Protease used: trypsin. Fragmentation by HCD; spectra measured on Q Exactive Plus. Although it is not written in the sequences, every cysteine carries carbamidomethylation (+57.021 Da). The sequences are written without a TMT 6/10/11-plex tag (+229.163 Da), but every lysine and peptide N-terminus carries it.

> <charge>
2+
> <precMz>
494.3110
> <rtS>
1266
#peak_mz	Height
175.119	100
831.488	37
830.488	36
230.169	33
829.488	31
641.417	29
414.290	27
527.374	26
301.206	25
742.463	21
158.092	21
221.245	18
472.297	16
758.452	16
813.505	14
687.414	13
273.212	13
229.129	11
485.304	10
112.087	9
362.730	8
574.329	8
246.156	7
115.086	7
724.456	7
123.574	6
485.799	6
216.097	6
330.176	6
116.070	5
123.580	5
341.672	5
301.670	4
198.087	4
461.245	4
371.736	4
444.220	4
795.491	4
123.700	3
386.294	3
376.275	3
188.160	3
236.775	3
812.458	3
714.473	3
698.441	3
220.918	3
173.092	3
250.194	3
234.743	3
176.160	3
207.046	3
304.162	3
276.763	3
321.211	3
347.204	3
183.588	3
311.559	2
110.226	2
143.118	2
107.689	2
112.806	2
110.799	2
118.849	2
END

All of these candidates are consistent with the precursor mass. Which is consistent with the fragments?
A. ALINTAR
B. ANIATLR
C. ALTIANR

ALINTAR, candidate A. The matched b and y ions number 12 for A, 4 for B and 6 for C.

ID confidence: 99%
Matched peaks: immonium R-NH3 = 112.087; y1-NH3+ = 158.092; int(TA) = 173.092; y1+ = 175.119; int(NT-H2O) = 198.087; int(NT) = 216.097; y2-NH3+ = 229.129; whole tag = 230.169; y2+ = 246.156; a1+ = 273.212; b1+ = 301.206; y3-NH3+ = 330.176; y3+ = 347.204; a2+ = 386.294; b2+ = 414.290; y4-NH3+ = 444.220; y4+ = 461.245; p-H2O++ = 485.304; p-NH3++ = 485.799; b3+ = 527.374; y5+ = 574.329; b4+ = 641.417; y6+ = 687.414; a5+ = 714.473; b5-H2O+ = 724.456; b5+ = 742.463; b6-H2O+ = 795.491; b6+ = 813.505